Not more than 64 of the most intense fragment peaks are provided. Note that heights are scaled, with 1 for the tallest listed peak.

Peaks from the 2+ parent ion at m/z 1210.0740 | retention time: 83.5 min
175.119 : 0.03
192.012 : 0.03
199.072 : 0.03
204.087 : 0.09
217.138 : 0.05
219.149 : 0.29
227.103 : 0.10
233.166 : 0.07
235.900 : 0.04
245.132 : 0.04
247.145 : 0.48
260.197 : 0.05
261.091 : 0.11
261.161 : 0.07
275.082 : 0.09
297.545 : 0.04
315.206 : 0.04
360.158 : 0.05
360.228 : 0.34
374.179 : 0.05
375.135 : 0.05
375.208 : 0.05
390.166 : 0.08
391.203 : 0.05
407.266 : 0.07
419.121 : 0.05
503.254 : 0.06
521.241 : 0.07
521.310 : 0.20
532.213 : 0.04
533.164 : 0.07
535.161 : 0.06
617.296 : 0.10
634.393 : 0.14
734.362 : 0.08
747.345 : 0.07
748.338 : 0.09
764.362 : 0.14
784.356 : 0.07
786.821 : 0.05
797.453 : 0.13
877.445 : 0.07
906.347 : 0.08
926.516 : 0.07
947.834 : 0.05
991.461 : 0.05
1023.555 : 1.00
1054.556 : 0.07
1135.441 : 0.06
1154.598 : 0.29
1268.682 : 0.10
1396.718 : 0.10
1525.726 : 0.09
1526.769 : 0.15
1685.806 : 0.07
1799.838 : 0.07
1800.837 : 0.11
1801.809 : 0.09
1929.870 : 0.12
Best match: VFIMENC[+57.0215]EELMPEYLNFIK [high]
Mods: carbamidomethylation on C7
Molecular formula: C110H167N23O32S3
Calculated mass: 2418.1310 Da
Precursor error: +1.0 ppm
Explained intensity: 72%
Fragment assignments: 217.138 is int IM-CO, 219.149 is a2, 227.103 is int PE, 233.166 is int FI-CO, 245.132 is int IM, 247.145 is b2, 260.197 is y2, 261.091 is int ME, 261.161 is int FI, 275.082 is int NC[+57.0215], 360.228 is b3, 375.135 is int MEN, 390.166 is int PEY, 407.266 is y3, 419.121 is int C[+57.0215]EE, 503.254 is int PEYL, 521.241 is int FIME, 521.310 is y4, 533.164 is int ENC[+57.0215]E, 535.161 is int MENC[+57.0215], 617.296 is int PEYLN, 634.393 is y5, 734.362 is b6, 764.362 is int PEYLNF, 797.453 is y6, 1023.555 is y8, 1135.441 is b9-NH3, 1154.598 is y9, 1396.718 is y11, 1685.806 is y13, 1799.838 is y14, 1800.837 is y14 iso1

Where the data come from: Enzymatic digestion was performed using trypsin. Frag. method: HCD.